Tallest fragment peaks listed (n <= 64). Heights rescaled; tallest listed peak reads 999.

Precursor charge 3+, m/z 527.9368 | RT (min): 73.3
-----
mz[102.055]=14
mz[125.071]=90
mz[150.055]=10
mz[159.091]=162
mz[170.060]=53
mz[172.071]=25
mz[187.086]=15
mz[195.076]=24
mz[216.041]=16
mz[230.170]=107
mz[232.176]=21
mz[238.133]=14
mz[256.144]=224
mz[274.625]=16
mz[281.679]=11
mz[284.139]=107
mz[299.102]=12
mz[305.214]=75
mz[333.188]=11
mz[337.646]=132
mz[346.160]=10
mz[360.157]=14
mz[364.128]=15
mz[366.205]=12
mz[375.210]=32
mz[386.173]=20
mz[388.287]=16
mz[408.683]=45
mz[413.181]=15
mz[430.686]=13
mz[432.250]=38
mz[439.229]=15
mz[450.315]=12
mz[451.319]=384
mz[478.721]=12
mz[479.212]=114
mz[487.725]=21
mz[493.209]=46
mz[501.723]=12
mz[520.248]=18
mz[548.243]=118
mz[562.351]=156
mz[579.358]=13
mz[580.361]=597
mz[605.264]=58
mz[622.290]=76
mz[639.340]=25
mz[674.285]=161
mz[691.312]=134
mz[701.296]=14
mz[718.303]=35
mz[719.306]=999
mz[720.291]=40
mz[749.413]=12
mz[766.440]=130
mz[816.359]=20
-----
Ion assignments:
451.319 → y1 +K[+304.2071]
580.361 → y2 +E
766.440 → y3 +W
432.250 → y4++ +P
548.243 → b1 +[+304.2071]-Y[+79.9663]
605.264 → b2 +G
719.306 → b3 +N
816.359 → b4 +P
562.351 → y2-H2O
281.679 → y2-H2O++
749.413 → y3-NH3
375.210 → y3-NH3++
701.296 → b3-H2O
520.248 → a1
691.312 → a3
172.071 → int(GN)
256.144 → int(PW-CO)
284.139 → int(PW)
413.181 → int(PWE)
102.055 → immonium E
159.091 → immonium W
216.041 → immonium Y(ph)
305.214 → tag ion
Match: [+304.2071]-Y[+79.9663]GNPWEK[+304.2071]
Probability: 99%
Modified residues: a TMTpro tag on the N-terminus, phosphorylation on Y1 and a TMTpro tag on K7
Chemical formula: C58[13C]14H107N12[15N]4O21P
Intensity explained: 73%
Bonds covered: 6 of 6
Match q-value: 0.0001
Observed mass: 1580.789 Da
Residues whose order the peaks leave open: none

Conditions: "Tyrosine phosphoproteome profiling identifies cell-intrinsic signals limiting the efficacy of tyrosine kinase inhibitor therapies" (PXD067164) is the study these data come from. The material is from Homo sapiens. Digestion of the proteins employed trypsin. Acquisition: HCD on Orbitrap Exploris 480.